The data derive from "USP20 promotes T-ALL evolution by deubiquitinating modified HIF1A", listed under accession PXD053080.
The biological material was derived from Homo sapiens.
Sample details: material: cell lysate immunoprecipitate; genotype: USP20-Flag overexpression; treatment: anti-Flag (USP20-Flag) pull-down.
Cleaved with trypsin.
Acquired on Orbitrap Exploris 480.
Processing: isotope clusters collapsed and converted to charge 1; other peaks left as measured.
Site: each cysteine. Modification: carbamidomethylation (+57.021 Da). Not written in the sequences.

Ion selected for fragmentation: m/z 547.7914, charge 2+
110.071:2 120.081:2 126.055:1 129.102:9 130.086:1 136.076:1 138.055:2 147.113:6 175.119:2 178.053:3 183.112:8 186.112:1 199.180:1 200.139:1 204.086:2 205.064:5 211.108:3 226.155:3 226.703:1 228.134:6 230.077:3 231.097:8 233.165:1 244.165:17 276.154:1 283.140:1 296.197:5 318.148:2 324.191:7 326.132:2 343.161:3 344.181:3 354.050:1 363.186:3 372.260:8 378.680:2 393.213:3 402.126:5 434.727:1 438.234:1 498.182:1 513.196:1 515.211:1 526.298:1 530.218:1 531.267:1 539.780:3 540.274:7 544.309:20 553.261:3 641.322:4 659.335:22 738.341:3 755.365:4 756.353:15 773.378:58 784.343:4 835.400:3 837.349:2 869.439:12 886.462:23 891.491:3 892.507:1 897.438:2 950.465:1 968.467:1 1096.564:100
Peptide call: KPLSETYEK
ID confidence: 90%
Other contenders: none
Chemical formula: C49H79N11O17
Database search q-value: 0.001
Species: Homo sapiens
Measured neutral mass: 1093.568 Da
Labelled peaks: 147.113 -> y1, 540.274 -> y4, 756.353 -> y6, 378.680 -> y6++, 869.439 -> y7, 226.155 -> b2, 130.086 -> y1-NH3, 738.341 -> y6-H2O, 136.076 -> imm Y